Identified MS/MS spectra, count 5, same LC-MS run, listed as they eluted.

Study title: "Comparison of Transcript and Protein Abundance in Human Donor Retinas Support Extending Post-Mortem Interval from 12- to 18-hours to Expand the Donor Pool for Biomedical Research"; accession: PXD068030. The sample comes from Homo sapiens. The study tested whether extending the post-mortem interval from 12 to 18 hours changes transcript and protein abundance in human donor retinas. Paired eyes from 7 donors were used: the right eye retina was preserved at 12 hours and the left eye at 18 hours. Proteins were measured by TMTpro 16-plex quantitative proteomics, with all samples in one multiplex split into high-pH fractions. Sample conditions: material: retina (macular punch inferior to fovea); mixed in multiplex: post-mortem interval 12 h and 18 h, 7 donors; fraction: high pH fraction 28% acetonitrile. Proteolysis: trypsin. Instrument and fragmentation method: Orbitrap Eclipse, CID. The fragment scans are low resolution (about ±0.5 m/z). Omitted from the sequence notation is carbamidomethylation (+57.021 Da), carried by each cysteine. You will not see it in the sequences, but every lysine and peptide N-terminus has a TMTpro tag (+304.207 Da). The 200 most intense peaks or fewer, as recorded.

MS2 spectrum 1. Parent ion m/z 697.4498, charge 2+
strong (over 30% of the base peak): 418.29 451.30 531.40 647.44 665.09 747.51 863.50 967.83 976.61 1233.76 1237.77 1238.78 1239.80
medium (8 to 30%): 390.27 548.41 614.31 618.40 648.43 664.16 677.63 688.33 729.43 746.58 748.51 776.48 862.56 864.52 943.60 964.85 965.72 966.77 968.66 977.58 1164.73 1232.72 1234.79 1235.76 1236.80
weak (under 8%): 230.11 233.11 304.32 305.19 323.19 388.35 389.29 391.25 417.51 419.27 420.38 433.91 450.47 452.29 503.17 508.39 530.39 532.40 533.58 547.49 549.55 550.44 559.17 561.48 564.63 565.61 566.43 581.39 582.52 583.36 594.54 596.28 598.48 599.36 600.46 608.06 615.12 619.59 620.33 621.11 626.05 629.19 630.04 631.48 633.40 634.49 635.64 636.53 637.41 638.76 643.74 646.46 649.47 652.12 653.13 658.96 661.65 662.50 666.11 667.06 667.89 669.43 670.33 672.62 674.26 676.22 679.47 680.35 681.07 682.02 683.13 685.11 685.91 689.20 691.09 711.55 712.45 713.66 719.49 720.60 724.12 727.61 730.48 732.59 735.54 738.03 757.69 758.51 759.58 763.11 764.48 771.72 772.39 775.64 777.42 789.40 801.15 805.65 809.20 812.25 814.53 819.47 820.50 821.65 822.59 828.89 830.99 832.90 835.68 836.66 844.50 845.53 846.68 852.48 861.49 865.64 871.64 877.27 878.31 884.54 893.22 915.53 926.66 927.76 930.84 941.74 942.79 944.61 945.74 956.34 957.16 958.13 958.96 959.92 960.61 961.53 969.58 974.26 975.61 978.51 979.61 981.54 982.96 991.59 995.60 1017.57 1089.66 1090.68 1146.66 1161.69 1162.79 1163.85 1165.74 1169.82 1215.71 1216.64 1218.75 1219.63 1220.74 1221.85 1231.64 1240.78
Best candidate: IISEPVK (prob. 0.99)
Theoretical neutral mass: 1392.8837 Da
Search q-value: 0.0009
Protein: Rhodopsin kinase GRK1 (GRK1, Q15835)
Residues: 408-414
Organism: Homo sapiens
Precursor neutral mass: 1392.885 Da
Order not fixed by the main ion series: none
Peak identities:
- 390.27: a1
- 418.29: b1
- 419.27: b1 13C
- 451.30: y1
- 452.29: y1 13C
- 531.40: b2
- 618.40: b3
- 619.59: b3 13C
- 647.44: y3
- 648.43: y3 13C
- 688.33: p-H2O++
- 719.49: a4
- 729.43: b4-H2O
- 730.48: b4-H2O 13C
- 747.51: b4
- 748.51: b4 13C
- 758.51: y4-H2O
- 776.48: y4
- 777.42: y4 13C
- 844.50: b5
- 845.53: y5-H2O
- 846.68: y5-H2O 13C
- 863.50: y5
- 864.52: y5 13C
- 943.60: b6
- 944.61: b6 13C
- 976.61: y6
- 977.58: y6 13C

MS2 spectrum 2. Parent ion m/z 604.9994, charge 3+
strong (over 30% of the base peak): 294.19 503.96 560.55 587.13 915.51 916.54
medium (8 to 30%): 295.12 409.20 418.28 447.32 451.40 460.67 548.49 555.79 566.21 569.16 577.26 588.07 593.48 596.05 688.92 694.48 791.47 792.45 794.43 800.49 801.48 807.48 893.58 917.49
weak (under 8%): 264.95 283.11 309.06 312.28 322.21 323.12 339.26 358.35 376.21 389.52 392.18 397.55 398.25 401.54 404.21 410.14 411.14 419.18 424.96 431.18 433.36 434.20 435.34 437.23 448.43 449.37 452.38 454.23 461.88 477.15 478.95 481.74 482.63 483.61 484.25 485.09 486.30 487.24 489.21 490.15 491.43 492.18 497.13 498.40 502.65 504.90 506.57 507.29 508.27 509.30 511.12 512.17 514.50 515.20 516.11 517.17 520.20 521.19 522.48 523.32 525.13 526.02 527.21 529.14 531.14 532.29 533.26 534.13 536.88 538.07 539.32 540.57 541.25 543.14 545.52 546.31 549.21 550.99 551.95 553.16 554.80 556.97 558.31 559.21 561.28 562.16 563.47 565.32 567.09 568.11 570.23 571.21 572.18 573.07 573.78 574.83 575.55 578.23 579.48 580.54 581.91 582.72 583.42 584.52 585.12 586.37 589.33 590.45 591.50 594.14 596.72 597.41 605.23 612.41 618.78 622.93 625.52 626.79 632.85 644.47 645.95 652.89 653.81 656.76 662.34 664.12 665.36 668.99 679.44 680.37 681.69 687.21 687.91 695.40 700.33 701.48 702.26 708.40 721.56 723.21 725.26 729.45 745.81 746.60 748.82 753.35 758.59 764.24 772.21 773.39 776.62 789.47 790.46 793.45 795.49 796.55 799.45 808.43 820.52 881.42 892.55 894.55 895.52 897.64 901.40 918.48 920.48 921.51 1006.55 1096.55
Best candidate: DFINVILQEDFR (prob. 0.90)
Theoretical neutral mass: 1811.9742 Da
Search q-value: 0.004
Protein: Kalirin (KALRN, O60229)
Residues: 2913-2924
Organism: Homo sapiens
Precursor neutral mass: 1811.976 Da
Order not fixed by the main ion series: D1-N4, F11-R12
Peak identities:
- 322.21: y2
- 437.23: y3
- 447.32: b5++
- 460.67: y7++
- 503.96: b6++
- 560.55: b7++
- 566.21: y4
- 694.48: y5
- 695.40: y5 13C
- 794.43: b4
- 795.49: b4 13C
- 807.48: y6
- 808.43: y6 13C
- 893.58: b5
- 894.55: b5 13C
- 1006.55: b6

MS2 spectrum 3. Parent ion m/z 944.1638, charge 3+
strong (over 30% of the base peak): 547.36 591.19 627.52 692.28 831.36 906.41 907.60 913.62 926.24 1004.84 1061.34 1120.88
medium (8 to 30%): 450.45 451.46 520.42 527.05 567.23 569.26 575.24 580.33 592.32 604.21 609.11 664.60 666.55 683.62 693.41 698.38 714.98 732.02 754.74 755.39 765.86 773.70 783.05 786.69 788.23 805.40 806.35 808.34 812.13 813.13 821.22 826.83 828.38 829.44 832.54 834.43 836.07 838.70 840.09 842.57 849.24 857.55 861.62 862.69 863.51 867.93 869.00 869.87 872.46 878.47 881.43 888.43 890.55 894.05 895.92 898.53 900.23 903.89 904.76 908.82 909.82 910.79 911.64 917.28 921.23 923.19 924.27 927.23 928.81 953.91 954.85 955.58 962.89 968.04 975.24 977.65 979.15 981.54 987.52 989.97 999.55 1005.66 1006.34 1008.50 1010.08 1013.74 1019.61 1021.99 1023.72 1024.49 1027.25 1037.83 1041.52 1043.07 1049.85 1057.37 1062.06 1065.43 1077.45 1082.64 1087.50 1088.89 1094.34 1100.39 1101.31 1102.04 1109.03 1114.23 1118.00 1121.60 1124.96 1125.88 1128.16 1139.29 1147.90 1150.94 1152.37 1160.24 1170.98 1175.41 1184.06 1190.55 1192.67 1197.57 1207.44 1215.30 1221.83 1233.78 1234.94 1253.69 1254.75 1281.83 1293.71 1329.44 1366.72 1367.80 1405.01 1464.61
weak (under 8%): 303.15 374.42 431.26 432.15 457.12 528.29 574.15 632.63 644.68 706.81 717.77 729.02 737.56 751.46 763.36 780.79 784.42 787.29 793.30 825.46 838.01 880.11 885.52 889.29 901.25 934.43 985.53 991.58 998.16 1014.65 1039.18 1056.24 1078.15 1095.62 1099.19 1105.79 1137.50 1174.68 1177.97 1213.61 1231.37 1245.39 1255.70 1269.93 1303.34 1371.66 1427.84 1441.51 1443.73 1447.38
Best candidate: LEPPWINVLQEDSVTLTCQGAR (prob. 0.99)
Theoretical neutral mass: 2829.4656 Da
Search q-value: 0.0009
Protein: Low affinity immunoglobulin gamma Fc region receptor II-a (FCGR2A, P12318)
Residues: 45-66
Organism: Homo sapiens
Precursor neutral mass: 2829.470 Da
Order not fixed by the main ion series: L1-E2, P3-I6, N7-V8, Q10-E11, D12-S13, G20-R22
Peak identities:
- 303.15: y3
- 431.26: y4
- 547.36: b2
- 591.19: y5
- 592.32: y5 13C
- 604.21: y11++
- 627.52: b8++
- 692.28: y6
- 693.41: y6 13C
- 805.40: y7
- 806.35: y7 13C
- 888.43: y8-H2O
- 889.29: y8-H2O 13C
- 895.92: y16++
- 906.41: y8
- 907.60: y8 13C
- 913.62: b13++
- 987.52: y9-H2O
- 1004.84: b15-H2O++
- 1013.74: b15++
- 1061.34: b16-H2O++
- 1120.88: b17++
- 1253.69: b8
- 1254.75: b8 13C
- 1366.72: b9
- 1367.80: b9 13C
- 1464.61: y13

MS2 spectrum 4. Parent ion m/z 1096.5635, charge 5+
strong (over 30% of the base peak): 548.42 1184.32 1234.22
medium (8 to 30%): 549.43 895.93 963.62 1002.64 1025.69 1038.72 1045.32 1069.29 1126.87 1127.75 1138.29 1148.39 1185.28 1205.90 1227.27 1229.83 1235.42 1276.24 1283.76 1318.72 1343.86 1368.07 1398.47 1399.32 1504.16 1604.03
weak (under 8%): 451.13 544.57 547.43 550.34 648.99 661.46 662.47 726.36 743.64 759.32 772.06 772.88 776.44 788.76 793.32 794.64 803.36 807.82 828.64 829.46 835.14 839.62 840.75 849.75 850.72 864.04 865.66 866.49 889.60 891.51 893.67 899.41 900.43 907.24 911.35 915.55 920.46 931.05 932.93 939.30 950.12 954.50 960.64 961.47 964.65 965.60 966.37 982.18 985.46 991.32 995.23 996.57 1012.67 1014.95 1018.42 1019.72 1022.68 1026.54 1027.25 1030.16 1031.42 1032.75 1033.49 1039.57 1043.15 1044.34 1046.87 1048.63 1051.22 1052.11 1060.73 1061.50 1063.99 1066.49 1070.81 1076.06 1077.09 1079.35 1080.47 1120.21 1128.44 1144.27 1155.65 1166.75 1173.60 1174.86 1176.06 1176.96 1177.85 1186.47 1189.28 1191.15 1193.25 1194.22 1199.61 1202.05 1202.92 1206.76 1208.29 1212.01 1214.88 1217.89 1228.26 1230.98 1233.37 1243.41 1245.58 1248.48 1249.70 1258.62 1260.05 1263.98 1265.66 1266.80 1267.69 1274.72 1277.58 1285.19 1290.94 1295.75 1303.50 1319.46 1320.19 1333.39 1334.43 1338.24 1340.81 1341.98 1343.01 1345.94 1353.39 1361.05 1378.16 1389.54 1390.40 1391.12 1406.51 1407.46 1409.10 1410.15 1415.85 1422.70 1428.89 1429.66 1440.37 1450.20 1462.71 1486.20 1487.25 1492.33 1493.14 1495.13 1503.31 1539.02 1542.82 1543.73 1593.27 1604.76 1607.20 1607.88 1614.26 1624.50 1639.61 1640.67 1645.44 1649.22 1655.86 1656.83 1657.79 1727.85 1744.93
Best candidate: IEVEQALAHPYLEQYYDPSDEPIAEAPFKFDMELDDLPK (prob. 0.90)
Theoretical neutral mass: 5477.7727 Da
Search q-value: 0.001
Protein: Mitogen-activated protein kinase 1 (MAPK1, P28482)
Residues: 302-340
Organism: Homo sapiens
Precursor neutral mass: 5477.781 Da
Order not fixed by the main ion series: I1-E2, V3-H9, P10-Q14, P18-S19, D20-K29, F30-L34, P38-K39
Peak identities:
- 547.43: b2
- 548.42: y2
- 549.43: y2 13C
- 661.46: y3
- 776.44: y4
- 891.51: y5
- 963.62: b14++
- 1045.32: b15++
- 1126.87: b16++
- 1184.32: b17++
- 1276.24: b19++
- 1295.75: b9
- 1318.72: b29+++
- 1398.47: b21++ or y19-H2O++

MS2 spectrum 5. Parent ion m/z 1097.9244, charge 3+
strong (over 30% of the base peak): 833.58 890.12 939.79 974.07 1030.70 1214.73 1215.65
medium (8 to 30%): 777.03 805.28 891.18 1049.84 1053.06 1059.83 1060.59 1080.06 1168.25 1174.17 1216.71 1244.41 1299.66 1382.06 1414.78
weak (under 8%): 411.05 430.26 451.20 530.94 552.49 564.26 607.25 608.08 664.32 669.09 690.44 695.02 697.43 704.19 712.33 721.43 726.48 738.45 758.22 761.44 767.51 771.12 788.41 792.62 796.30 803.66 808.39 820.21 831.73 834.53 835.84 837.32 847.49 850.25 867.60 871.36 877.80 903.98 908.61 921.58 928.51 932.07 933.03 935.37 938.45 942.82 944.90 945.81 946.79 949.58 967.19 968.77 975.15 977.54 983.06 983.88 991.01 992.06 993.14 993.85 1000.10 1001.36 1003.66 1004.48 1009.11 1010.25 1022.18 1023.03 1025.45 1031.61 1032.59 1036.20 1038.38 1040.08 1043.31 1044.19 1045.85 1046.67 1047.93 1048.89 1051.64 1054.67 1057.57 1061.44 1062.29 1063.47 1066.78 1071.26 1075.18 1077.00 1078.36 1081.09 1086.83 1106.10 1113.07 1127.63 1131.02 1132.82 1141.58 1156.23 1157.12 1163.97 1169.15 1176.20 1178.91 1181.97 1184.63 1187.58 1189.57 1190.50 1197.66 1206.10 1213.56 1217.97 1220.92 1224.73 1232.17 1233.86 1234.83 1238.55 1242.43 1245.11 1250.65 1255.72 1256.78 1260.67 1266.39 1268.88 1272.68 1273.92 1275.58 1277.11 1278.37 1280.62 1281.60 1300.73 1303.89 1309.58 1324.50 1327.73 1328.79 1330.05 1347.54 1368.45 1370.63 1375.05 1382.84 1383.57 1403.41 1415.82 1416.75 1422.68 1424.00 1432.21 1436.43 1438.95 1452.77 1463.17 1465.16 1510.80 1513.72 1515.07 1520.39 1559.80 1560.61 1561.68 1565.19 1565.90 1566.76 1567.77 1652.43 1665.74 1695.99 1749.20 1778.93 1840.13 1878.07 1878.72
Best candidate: AQNQGEGAYEAELIVSIPLQADFIGVVR (prob. 0.90)
Theoretical neutral mass: 3290.7471 Da
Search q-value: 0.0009
Protein: Integrin alpha-V (ITGAV, P06756)
Residues: 661-688
Organism: Homo sapiens
Precursor neutral mass: 3290.751 Da
Order not fixed by the main ion series: A1-A8, Y9-E12, P18-L19, Q20-A21, F23-I24, G25-R28
Peak identities:
- 430.26: y4
- 690.44: y6
- 777.03: b12++
- 805.28: y7 or y15-H2O++
- 833.58: b13++
- 890.12: b14++
- 939.79: b15++
- 974.07: b16-H2O++
- 1004.48: y9
- 1030.70: b17-H2O++
- 1060.59: b8
- 1061.44: b8 13C
- 1214.73: y11
- 1215.65: y11 13C
- 1244.41: b21++
- 1327.73: y12
- 1414.78: y13
- 1415.82: y13 13C
- 1665.74: b13
- 1778.93: b14